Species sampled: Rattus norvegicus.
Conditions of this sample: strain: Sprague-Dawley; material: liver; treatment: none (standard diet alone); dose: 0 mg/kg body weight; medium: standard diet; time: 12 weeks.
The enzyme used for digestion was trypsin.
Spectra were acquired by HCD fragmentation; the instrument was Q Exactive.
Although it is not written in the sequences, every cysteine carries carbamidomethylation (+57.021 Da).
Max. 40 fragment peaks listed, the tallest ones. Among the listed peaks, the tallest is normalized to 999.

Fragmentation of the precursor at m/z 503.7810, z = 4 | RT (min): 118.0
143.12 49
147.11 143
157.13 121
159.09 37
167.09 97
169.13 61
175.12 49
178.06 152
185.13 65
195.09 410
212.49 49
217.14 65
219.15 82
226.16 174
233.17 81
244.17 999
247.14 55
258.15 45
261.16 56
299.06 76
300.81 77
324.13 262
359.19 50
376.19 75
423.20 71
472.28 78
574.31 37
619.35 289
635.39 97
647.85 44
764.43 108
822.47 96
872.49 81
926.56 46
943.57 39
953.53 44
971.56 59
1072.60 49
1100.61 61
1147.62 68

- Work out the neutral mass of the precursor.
  2011.095 Da. Working: subtract the proton mass 1.00728 from the m/z, then multiply by 4.

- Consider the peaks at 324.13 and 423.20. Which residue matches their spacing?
  The observed gap, 99.07, agrees with the residue mass of valine (V), 99.07.

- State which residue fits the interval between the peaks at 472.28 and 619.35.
  Spacing 147.07 -> phenylalanine (F), residue mass 147.07.

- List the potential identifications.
  GHEVTVLRPSAFVFLDPK
Certainty: 0.99

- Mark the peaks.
  147.11 = y1, 167.09 = a2, 195.09 = b2, 219.15 = internal FV-CO, 226.16 = y2-H2O, 233.17 = internal FL-CO, 244.17 = y2, 247.14 = internal FV, 261.16 = internal FL, 324.13 = b3, 359.19 = y3, 376.19 = internal FLD, 423.20 = b4, 472.28 = y4, 574.31 = b11++, 619.35 = y5, 647.85 = b12++, 1147.62 = b11

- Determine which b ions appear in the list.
  b2, b3, b4, b11 and b12.